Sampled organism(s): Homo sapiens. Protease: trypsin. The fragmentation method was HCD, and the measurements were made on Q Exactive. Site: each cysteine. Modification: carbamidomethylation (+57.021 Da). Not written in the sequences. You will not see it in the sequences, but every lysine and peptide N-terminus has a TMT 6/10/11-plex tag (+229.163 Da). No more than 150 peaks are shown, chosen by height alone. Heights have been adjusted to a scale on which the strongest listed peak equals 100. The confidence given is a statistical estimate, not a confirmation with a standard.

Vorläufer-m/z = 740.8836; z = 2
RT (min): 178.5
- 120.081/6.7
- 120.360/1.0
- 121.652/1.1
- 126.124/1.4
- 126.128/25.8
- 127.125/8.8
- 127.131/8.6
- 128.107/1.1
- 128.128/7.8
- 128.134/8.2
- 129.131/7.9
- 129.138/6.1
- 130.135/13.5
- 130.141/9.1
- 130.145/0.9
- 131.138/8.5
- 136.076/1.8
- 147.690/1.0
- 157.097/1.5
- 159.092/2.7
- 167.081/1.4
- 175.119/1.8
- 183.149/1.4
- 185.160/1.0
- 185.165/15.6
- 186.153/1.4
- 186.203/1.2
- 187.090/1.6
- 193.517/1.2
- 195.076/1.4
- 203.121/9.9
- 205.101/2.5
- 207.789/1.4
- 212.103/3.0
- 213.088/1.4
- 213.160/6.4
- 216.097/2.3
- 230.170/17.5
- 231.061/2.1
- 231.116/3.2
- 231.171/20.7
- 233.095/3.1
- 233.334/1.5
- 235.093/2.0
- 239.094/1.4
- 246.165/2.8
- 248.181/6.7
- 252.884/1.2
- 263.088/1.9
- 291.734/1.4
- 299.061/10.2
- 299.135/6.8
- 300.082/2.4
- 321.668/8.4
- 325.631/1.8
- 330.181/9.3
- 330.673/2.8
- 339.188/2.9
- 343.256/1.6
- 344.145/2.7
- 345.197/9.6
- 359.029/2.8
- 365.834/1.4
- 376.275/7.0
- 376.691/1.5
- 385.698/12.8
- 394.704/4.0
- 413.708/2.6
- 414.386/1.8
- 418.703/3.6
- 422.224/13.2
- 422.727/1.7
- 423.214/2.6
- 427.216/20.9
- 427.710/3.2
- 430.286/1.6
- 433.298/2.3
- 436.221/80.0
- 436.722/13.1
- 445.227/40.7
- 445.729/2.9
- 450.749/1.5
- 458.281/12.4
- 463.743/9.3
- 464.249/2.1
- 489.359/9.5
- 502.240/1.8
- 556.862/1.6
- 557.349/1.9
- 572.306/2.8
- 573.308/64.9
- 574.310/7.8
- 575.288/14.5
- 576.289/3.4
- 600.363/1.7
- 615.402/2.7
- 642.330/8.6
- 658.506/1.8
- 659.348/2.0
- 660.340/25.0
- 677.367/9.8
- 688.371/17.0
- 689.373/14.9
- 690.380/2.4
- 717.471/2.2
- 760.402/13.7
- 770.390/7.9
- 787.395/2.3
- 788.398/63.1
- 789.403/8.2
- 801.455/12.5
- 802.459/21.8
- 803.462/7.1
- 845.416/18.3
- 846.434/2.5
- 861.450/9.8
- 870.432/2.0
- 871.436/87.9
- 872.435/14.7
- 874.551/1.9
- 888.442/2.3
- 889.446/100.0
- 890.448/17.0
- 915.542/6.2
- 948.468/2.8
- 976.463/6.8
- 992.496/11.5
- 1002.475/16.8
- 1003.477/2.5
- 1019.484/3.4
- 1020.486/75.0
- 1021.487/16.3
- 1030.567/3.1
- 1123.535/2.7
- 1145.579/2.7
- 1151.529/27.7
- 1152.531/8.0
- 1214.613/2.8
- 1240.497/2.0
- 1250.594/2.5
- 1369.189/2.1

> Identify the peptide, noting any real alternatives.
DLDSQTMMVLV - very high

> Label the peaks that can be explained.
889.446 = b_6, 871.436 = b_6-H2O, 1020.486 = b_7, 573.308 = b_3, 788.398 = b_5, 1151.529 = b_8, 126.128 = tag reporter, 660.340 = b_4, 231.171 = y_2, 230.170 = cleaved tag, 890.448 = b_6 13C, 1002.475 = b_7-H2O, 1021.487 = b_7 13C, 872.435 = b_6-H2O 13C, 760.402 = a_5, 130.135 = tag reporter, 458.281 = b_2, 992.496 = a_7, 203.121 = int MV-CO, 861.450 = a_6, 345.197 = b_1, 130.141 = tag reporter, 127.125 = tag reporter, 642.330 = b_4-H2O, 127.131 = tag reporter, 131.138 = tag reporter, 128.134 = tag reporter, 789.403 = b_5 13C, 1152.531 = b_8 13C, 770.390 = b_5-H2O, 129.131 = tag reporter, 574.310 = b_3 13C, 128.128 = tag reporter, 213.160 = y_2-H2O, 129.138 = tag reporter, 231.116 = int MV, 233.095 = int TM, 1123.535 = a_8, 205.101 = int TM-CO, 1003.477 = b_7-H2O 13C, 1250.594 = b_9, 216.097 = int SQ, 235.093 = int MM-CO, 263.088 = int MM, 430.286 = a_2, 126.124 = tag reporter, 130.145 = tag reporter

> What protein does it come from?
Alpha-1-antichymotrypsin (SERPINA3, P01011), residues 198 to 208.

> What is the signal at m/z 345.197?
m/z 345.197 is due to b_1, that is, the first residue (D), charge 1+.

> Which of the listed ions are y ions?
y2.

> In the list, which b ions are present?
b1, b2, b3, b4, b5, b6, b7, b8 and b9.